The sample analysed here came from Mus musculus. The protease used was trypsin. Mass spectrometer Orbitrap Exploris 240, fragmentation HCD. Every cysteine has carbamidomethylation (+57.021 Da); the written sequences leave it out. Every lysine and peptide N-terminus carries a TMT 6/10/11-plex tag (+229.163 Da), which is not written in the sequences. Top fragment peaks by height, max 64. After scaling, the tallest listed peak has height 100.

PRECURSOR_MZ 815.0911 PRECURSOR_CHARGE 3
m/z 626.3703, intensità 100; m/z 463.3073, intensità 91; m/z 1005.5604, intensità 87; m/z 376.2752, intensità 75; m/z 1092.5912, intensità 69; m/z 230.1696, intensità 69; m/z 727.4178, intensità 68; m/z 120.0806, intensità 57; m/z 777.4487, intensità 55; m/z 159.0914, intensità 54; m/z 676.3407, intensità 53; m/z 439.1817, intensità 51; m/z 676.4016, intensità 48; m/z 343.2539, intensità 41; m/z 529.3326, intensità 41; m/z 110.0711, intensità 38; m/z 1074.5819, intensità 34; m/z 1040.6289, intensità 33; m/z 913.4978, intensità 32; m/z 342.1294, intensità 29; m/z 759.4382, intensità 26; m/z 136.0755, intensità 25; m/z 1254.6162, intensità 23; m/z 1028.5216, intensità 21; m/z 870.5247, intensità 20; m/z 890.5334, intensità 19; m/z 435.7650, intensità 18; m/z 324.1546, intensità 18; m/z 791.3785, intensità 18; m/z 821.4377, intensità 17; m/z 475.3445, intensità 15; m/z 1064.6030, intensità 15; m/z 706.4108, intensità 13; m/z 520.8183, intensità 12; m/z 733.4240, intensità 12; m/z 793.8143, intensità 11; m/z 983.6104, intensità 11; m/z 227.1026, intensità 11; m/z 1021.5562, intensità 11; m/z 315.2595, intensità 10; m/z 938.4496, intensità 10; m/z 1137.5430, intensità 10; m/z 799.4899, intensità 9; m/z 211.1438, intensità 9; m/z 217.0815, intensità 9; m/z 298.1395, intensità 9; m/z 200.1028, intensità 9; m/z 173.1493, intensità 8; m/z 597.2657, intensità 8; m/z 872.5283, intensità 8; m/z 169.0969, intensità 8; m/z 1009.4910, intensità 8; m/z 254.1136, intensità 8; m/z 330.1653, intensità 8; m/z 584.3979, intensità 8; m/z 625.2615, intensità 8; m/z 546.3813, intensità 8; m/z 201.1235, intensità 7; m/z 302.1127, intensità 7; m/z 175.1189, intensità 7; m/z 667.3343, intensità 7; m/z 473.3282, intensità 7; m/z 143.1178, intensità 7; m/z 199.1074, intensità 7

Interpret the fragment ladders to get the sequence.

The 3+ precursor ion, m/z 815.0911, has neutral mass 2442.251 Da.

Take water plus a proton (19.018) as the start and read the y series from the C-terminus:
y1 376.2752: +357.2574 = K(+229.16)
y2 463.3073: +87.0321 = S
y3 626.3703: +163.0630 = Y
y4 727.4178: +101.0475 = T
y5 913.4978: +186.0800 = W
y6 1028.5216: +115.0238 = D
y8 1254.6162: +226.0946 = possibly E + P (order not shown)
Gap between the last y ion and the whole peptide (MH+): 1188.64 = a gap that this step does not resolve

b-ion ladder, read starting at the N-terminus, from a single proton (1.007):
b1 343.2539: +342.2466 = L/I with the terminal +229.16
b2 529.3326: +186.0787 = W
b3 676.4016: +147.0690 = F
b4 777.4487: +101.0471 = T
b5 890.5334: +113.0847 = L/I
b6 1005.5604: +115.0270 = D
b7 1092.5912: +87.0308 = S

Given the precursor mass, the b ion at 1092.5912 and the y ion at 1254.6162 break bonds that are 97.06 apart: P

Reading, N- to C-terminus: LWFTLDSP<gap 226.0946>DWTYSK (unresolved stretches are given as masses). Read L as L or I.

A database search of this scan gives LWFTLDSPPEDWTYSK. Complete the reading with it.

PE weighs 226.095, for the gap of 226.0946.
Total: 2442.251 Da calculated, 2442.251 Da from the precursor.

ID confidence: high, 99%
Peaks accounted for:
- y1, 376.2752
- y2, 463.3073
- y3, 626.3703
- y4, 727.4178
- y5, 913.4978
- y6, 1028.5216
- y8, 1254.6162
- y9^2, 676.3407
- b1, 343.2539
- b2, 529.3326
- b3, 676.4016
- b4, 777.4487
- b5, 890.5334
- b6, 1005.5604
- b7, 1092.5912
- y9-18^2, 667.3343
- b4-18, 759.4382
- b5-18, 872.5283
- b7-18, 1074.5819
- a1, 315.2595
- a7, 1064.6030
- int. PE-28, 199.1074
- int. PE, 227.1026
- int. DW, 302.1127
- int. PPE, 324.1546
- int. TLD, 330.1653
- int. PED, 342.1294
- int. PPED, 439.1817
- int. PPEDW, 625.2615
- imm(F), 120.0806
- imm(Y), 136.0755
- imm(W), 159.0914
- cleaved tag, 230.1696
Probable second peptide in the scan: IGIASQALGIAQASLDCAVK (3+, m/z 815.47): y2 475.3445, y3 546.3813, b4 584.3979, y4 706.4108, b6 799.4899, y5 821.4377, b7 870.5247, b8 983.6104, y7 1021.5562, b9 1040.6289